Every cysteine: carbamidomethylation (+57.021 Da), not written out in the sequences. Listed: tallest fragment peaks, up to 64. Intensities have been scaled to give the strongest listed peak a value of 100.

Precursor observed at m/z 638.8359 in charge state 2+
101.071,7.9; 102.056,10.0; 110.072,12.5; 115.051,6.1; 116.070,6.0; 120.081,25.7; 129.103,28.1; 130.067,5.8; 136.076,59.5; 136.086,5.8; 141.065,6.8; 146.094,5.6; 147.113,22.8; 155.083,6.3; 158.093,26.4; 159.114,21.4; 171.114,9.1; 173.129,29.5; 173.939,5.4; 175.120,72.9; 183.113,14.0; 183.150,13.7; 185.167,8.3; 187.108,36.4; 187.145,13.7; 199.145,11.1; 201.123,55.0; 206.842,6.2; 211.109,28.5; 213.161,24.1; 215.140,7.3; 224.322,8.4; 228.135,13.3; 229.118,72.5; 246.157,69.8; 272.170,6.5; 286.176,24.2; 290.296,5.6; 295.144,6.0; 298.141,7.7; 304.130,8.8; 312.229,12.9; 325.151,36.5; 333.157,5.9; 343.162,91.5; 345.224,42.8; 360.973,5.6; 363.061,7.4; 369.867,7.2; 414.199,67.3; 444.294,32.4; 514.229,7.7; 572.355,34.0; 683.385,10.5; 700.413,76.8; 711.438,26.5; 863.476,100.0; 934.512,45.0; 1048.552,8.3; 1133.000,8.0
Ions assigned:
  175.120 y1
  246.157 y2
  345.224 y3
  444.294 y4
  572.355 y5
  700.413 y6
  863.476 y7
  934.512 y8
  1048.552 y9
  229.118 b2
  343.162 b3
  414.199 b4
  158.093 y1-NH3
  683.385 y6-NH3
  211.109 b2-H2O
  325.151 b3-H2O
  201.123 a2
  171.114 VA internal
  199.145 VV internal
  228.135 LN internal
  101.071 immonium Q
  136.076 immonium Y
Candidate: (+27.99)-SLNAYQQVVAR (probable)
Precursor mass error: +0.1 ppm | Bond coverage: 9 of 10 | Protein: glutamine--fructose-6-phosphate transaminase (isomerizing) (SMACR_00314, A0A8S9A5X9)

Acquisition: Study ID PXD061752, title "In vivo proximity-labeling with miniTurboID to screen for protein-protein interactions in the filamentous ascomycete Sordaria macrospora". Organism of origin: Sordaria macrospora. For digestion, trypsin was used. Acquired on Q Exactive HF. Charge deconvolution was applied to those fragments whose charge was readable.